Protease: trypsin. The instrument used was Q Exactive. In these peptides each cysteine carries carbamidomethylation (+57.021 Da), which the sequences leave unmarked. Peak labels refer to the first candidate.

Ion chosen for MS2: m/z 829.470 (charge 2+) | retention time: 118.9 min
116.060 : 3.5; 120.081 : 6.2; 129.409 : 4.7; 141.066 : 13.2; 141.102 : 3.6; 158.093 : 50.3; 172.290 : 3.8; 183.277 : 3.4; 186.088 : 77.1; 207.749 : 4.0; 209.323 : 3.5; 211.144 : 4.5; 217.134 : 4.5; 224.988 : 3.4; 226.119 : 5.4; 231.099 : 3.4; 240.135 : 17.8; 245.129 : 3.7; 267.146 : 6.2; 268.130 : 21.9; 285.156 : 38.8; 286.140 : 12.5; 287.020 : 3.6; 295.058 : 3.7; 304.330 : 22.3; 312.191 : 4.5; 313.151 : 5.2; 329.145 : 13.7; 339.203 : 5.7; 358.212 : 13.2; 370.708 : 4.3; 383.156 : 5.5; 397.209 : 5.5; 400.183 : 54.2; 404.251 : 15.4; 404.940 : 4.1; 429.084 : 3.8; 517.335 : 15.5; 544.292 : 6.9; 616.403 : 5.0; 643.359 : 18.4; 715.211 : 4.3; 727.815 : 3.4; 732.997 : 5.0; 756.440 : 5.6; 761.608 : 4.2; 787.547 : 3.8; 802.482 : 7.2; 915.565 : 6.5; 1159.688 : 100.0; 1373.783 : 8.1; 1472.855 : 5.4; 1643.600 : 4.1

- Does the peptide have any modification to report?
  The answer is no.

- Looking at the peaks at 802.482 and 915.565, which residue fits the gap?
  Observed difference: 113.083. Matching residue: leucine or isoleucine (L/I). Residue mass: 113.084.

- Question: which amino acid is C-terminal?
  K (lysine).

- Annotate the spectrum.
  y4 at 404.251, y5 +I at 517.335, y6 +V at 616.403, y7 +W at 802.482, y8 +L at 915.565, y10 +PF at 1159.688, y12 +DV at 1373.783, y13 +V at 1472.855, b2 +NA at 186.088, b3 +V at 285.156, b4 +D at 400.183, b3-H2O at 267.146, b3-NH3 at 268.130, b4-NH3 at 383.156, a2 at 158.093, PF-CO internal at 217.134, PF internal at 245.129, AVD internal at 286.140, PFL internal at 358.212, PFLW internal at 544.292, PFLWV internal at 643.359, PFLWVI internal at 756.440, F immonium at 120.081

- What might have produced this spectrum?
    NAVDVPFLWVISGLK (99%)

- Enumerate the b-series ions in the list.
  b2, b3 and b4.